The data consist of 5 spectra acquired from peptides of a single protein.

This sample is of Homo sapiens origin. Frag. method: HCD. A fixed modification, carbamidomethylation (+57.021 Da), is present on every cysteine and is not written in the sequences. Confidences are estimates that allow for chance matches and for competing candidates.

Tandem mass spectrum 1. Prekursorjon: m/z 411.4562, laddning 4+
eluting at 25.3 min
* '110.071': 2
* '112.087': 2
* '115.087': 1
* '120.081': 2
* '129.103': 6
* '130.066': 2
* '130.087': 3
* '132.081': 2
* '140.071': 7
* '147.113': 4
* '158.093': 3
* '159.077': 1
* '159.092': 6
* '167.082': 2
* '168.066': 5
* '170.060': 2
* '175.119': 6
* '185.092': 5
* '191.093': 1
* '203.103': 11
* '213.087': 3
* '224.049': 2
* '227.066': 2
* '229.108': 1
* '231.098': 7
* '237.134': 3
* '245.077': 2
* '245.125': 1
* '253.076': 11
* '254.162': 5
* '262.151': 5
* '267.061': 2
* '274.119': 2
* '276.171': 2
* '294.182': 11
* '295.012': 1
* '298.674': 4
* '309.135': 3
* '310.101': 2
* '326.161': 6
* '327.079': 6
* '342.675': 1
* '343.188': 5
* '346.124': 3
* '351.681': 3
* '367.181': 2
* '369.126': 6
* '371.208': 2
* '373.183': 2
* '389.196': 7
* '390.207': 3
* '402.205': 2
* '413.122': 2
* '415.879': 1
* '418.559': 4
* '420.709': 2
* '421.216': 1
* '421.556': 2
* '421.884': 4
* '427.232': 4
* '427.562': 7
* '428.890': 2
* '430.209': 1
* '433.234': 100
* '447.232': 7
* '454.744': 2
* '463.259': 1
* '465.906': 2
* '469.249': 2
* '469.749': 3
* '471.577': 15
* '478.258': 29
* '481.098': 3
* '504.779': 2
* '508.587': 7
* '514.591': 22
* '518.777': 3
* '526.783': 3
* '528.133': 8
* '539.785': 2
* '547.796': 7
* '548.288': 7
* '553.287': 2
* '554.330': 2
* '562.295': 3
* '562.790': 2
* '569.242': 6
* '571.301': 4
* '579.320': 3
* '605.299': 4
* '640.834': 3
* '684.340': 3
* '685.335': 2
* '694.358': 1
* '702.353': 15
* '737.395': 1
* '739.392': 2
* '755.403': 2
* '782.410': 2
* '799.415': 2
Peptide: TEDWRPRPGTGQSR (99%)
Fragment matches: 433.234 y11(3+), 478.258 y9(2+), 514.591 y13(3+), 702.353 y7, 471.577 y12(3+), 203.103 a2, 447.232 y4, 547.796 y10-17(2+), 231.098 b2, 159.092 imm(W), 175.119 y1, 262.151 y2, 343.188 int WR, 254.162 int RP, 605.299 y6, 469.749 y9-17(2+), 213.087 b2-18, 684.340 y7-18, 346.124 b3, 640.834 y11-17(2+), 351.681 y7(2+), 390.207 y3, 158.093 y1-17, 112.087 imm(R-17), 227.066 int ED-18, 373.183 y3-17, 371.208 y10(3+), 469.249 y9-18(2+), 245.077 int ED, 421.216 y8-17(2+), 342.675 y7-18(2+), 430.209 y4-17, 245.125 y2-17, 159.077 int GT

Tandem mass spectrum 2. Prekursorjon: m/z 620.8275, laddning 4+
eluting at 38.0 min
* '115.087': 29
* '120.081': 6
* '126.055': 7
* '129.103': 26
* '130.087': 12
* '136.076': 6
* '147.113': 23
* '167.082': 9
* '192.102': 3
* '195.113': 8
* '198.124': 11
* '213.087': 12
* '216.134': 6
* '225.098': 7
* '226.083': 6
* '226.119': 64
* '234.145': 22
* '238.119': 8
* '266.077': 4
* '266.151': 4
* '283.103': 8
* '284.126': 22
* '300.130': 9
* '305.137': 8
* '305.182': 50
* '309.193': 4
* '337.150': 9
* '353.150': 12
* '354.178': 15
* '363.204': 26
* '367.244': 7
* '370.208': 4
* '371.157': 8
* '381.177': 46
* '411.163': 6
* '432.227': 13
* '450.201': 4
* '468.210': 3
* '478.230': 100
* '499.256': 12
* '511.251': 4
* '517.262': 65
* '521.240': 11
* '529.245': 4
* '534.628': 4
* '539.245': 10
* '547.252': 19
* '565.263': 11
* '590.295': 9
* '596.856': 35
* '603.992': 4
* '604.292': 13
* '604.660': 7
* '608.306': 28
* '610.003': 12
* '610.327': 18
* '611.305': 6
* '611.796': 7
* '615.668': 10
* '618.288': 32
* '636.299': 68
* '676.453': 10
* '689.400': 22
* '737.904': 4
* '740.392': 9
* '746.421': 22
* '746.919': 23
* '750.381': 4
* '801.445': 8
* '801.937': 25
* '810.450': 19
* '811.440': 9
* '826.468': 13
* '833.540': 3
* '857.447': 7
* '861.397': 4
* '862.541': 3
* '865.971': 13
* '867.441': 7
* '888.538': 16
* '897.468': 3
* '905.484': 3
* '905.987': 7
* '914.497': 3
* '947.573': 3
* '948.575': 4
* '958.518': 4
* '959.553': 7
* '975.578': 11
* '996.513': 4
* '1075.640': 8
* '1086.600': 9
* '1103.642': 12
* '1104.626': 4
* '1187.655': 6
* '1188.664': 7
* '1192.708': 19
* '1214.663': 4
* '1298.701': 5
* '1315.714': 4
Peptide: PPPADSAPQQNGQPLRPLVPDASK (99%)
Fragment matches: 478.230 b5, 636.299 b7, 517.262 y5, 226.119 int PQ, 305.182 y3, 381.177 int PPAD, 596.856 y11(2+), 618.288 b7-18, 608.306 a7, 129.103 y1-18, 363.204 b4, 801.937 y15-17(2+), 746.919 y14(2+)+i, 147.113 y1, 284.126 int PAD, 746.421 y14(2+), 689.400 y13(2+), 234.145 y2, 1192.708 y11, 547.252 b6-18, 810.450 y15(2+), 354.178 int PQQ, 865.971 y16-17(2+), 826.468 y8, 499.256 y5-18, 213.087 int PD, 130.087 y1-17, 198.124 int PQ-28, 565.263 b6, 615.668 y17(3+), 676.453 int PLRPLV, 539.245 int PPADSA, 300.130 int QNG, 801.445 y15-18(2+), 195.113 b2, 371.157 int PADS, 867.441 b17-18(2+), 367.244 int PLR, 216.134 y2-18, 737.904 y14-17(2+), 958.518 y18(2+), 266.151 int PPA, 468.210 int PPADS, 914.497 y17-17(2+)

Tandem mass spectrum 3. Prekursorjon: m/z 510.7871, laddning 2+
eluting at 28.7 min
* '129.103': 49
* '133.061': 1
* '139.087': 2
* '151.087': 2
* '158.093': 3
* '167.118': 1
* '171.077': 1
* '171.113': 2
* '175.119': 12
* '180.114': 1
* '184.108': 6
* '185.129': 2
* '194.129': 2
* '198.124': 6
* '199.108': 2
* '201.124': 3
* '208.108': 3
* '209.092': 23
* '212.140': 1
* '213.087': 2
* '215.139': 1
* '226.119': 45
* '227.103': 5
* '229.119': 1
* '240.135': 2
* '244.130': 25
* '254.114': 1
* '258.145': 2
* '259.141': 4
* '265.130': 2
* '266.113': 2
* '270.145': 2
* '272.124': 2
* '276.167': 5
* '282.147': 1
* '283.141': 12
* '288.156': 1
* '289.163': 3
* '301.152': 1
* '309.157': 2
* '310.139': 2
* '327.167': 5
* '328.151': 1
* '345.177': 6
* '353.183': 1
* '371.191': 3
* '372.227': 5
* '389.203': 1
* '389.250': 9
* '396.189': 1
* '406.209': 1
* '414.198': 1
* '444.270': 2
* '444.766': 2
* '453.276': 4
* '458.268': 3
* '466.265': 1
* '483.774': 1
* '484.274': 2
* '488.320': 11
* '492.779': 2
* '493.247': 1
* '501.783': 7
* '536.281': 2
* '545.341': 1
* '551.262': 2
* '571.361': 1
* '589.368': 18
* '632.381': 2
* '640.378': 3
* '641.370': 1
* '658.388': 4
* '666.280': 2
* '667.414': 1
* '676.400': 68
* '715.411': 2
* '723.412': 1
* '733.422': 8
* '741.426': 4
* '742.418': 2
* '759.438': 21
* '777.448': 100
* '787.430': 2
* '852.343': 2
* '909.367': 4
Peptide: DKTSTVLTR (99%)
Fragment matches: 777.448 y7, 676.400 y6, 226.119 b2-18, 244.130 b2, 759.438 y7-18, 589.368 y5, 175.119 y1, 488.320 y4, 389.250 y3, 501.783 precursor-18(2+), 345.177 b3, 327.167 b3-18, 227.103 b2-17, 276.167 y2, 372.227 y3-17, 453.276 y8(2+), 658.388 y6-18, 259.141 y2-17, 201.124 int TV, 158.093 y1-17, 270.145 int STV-18, 444.270 y8-18(2+), 444.766 y8-17(2+), 571.361 y5-18, 288.156 int STV, 389.203 int TSTV, 414.198 b4-18, 328.151 b3-17, 215.139 int LT

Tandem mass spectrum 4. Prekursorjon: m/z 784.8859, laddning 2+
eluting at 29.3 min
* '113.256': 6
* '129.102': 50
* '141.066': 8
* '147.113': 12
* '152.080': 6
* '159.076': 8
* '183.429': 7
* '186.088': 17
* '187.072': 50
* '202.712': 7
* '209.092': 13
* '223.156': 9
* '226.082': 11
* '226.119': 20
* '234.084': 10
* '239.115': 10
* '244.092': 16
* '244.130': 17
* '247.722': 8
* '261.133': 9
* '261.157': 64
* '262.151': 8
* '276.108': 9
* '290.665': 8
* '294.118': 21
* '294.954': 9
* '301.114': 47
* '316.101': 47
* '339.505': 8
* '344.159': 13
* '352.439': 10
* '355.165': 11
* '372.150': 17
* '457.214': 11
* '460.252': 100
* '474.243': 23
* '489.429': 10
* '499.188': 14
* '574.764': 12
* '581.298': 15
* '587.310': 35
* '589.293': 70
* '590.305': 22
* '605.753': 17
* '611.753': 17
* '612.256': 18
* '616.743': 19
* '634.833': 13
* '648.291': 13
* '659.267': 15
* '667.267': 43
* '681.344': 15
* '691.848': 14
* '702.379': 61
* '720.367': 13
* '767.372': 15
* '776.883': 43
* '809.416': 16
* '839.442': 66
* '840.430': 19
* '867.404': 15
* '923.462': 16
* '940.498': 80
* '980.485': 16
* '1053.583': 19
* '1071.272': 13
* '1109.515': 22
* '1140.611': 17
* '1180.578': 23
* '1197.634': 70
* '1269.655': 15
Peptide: GENAGSLTHIEAQNK (99%)
Fragment matches: 460.252 y4, 940.498 y8, 589.293 y5, 1197.634 y11, 839.442 y7, 261.157 y2, 702.379 y6, 129.102 y1-18, 187.072 b2, 301.114 b3, 1180.578 b12, 1109.515 b11, 590.305 y11-18(2+), 1053.583 y9, 612.256 b7-17, 186.088 int NA, 1140.611 y10, 244.130 y2-17, 372.150 b4, 980.485 b10, 244.092 int EN, 923.462 y8-17, 867.404 b9, 691.848 y13(2+), 499.188 b6-17, 344.159 a4, 634.833 y12(2+), 147.113 y1, 226.082 int EN-18, 239.115 int TH, 159.076 a2

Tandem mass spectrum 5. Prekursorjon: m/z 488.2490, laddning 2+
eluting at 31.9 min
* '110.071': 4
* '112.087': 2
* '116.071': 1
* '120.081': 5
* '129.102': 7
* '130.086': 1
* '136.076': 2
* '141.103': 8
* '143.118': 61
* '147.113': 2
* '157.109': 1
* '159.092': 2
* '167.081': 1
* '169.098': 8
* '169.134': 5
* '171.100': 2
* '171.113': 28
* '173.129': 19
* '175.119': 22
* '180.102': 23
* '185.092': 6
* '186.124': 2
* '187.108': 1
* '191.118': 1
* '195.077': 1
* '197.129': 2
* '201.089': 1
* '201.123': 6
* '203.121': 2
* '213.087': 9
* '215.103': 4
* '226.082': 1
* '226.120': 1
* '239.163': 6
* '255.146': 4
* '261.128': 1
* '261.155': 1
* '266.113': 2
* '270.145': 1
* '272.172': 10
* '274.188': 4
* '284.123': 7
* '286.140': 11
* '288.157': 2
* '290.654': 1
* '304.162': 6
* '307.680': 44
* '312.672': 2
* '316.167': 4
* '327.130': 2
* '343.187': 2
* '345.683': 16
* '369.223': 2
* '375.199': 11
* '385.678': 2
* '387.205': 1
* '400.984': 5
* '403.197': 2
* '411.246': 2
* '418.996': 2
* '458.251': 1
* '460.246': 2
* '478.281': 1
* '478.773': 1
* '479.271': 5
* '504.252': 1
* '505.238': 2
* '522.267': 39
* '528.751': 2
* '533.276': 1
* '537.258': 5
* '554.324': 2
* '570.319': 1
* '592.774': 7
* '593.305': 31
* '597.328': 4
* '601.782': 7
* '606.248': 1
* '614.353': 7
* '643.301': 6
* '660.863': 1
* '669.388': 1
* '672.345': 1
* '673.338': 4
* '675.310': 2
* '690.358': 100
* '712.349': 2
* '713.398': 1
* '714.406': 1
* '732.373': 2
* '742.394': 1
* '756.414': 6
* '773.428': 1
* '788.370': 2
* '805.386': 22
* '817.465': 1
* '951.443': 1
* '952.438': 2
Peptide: AVDPAFAER (99%)
Fragment matches: 690.358 y6, 143.118 a2, 522.267 y4, 593.305 y5, 171.113 b2, 175.119 y1, 805.386 y7, 345.683 y6(2+), 286.140 b3, 375.199 y3, 213.087 int DP, 141.103 int PA-28, 169.098 int PA, 284.123 int DPA, 185.092 int DP-28, 304.162 y2, 120.081 imm(F), 316.167 int PAF, 215.103 int VD, 673.338 y6-17, 112.087 imm(R-17), 505.238 y4-17, 403.197 y7(2+), 387.205 int PAFA, 187.108 int VD-28, 157.109 y1-18, 504.252 y4-18, 201.089 int AE

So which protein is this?
PDZ and LIM domain protein 7 (PDLIM7, Q9NR12).

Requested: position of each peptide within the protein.
GENAGSLTHIEAQNK (55-69), PPPADSAPQQNGQPLRPLVPDASK (122-145), TEDWRPRPGTGQSR (152-165), AVDPAFAER (225-233), DKTSTVLTR (237-245).

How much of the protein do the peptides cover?
Of 457 residues, they cover 71 (16%).